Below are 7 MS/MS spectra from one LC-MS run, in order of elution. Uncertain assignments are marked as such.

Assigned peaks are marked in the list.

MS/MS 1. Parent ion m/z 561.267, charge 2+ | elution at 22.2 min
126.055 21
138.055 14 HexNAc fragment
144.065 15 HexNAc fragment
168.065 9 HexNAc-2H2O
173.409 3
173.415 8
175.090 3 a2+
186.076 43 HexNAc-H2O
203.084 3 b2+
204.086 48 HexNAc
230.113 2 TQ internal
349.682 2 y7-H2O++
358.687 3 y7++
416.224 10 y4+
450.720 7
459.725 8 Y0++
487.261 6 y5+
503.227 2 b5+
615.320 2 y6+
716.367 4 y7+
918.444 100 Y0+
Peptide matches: {"MATQAPGSR with O-linked sugar of composition HexNAc1 (+203.079 Da); the site is not settled": "fairly confident, 90%"}
Observed mass: 1120.519 Da

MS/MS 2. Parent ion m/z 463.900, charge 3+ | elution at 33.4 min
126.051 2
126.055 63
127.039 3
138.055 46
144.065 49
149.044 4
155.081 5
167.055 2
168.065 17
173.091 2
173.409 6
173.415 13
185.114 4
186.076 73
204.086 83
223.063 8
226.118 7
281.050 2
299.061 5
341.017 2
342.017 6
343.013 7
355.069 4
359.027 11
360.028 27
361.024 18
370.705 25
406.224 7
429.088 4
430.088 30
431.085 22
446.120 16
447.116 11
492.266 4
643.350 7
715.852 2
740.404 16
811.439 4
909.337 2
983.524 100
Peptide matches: unassigned
Observed mass: 1388.678 Da

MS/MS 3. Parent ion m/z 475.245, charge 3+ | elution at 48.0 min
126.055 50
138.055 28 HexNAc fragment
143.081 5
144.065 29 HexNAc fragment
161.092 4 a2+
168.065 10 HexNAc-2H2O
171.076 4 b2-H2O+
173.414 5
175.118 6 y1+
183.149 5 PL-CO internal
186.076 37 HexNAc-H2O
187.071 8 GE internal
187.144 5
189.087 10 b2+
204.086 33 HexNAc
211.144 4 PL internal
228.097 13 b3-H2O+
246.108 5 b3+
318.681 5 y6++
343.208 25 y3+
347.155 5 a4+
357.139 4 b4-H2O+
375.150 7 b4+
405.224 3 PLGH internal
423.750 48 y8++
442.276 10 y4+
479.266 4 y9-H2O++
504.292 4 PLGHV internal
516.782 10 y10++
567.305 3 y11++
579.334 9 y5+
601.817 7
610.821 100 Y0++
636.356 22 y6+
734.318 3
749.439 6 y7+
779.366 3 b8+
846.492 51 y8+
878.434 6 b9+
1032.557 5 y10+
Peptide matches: {"STGEPLGHVPAR + O-linked sugar of composition HexNAc1 (+203.079 Da) (site open)": "fairly confident, 90%"}
Observed mass: 1422.713 Da

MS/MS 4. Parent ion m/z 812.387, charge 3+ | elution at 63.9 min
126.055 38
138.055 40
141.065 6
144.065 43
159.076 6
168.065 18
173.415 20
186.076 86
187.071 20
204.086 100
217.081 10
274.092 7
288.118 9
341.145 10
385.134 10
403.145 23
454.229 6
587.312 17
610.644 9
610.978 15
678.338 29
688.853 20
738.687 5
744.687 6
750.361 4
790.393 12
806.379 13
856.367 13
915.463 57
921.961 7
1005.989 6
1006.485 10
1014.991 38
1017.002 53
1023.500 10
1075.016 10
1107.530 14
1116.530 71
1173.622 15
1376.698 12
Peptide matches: none found
Observed mass: 2434.139 Da

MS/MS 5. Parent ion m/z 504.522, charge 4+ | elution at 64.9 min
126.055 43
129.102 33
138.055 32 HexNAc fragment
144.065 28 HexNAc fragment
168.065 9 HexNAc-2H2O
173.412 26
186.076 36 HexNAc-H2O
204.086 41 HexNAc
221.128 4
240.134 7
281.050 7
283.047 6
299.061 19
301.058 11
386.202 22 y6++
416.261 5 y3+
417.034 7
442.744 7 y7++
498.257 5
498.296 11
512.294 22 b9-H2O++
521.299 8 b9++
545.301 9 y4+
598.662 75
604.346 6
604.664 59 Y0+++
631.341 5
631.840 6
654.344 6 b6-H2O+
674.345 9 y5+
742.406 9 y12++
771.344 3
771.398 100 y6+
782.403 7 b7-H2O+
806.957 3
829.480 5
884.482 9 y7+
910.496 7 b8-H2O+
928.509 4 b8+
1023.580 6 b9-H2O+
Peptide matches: {"EAKET[+203.0794]LQKLPEEIQR": "fairly confident, 90%"}
Calculated monoisotopic mass: 2014.0583 Da | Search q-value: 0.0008 | Observed mass: 2014.059 Da

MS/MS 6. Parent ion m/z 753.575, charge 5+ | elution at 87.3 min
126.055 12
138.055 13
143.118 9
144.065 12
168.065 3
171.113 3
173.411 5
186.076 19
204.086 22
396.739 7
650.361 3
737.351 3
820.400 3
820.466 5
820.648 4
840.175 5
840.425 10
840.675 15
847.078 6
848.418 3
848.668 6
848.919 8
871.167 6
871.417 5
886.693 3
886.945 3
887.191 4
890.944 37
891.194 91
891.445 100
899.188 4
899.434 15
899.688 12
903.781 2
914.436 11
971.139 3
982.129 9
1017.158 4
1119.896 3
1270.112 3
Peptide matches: unknown
Observed mass: 3762.839 Da

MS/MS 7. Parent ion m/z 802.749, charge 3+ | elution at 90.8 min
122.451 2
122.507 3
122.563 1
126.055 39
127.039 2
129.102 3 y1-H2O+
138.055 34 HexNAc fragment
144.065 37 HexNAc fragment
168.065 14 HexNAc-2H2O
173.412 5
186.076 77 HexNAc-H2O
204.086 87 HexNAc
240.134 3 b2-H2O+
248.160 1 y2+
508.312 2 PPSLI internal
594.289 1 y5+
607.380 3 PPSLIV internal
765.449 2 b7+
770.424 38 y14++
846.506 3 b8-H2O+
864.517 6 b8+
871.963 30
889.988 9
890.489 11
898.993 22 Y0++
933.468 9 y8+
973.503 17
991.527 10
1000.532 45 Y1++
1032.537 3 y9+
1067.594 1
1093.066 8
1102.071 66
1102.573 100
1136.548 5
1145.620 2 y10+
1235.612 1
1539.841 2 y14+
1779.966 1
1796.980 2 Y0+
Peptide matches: {"EKPPSLIVPLESQMTK, carrying O-linked sugar of composition HexNAc3 (+609.238 Da) at an undetermined site": "fairly confident, 90%"}
Observed mass: 2405.225 Da

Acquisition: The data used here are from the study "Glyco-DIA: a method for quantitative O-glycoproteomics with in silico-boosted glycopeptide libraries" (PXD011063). The sample was taken from Homo sapiens. Sample details: material: cells; extract: tryptic digest, VVA lectin enrichment (Tn glycopeptides). The protease used was trypsin. Data were collected with HCD fragmentation on Orbitrap Fusion.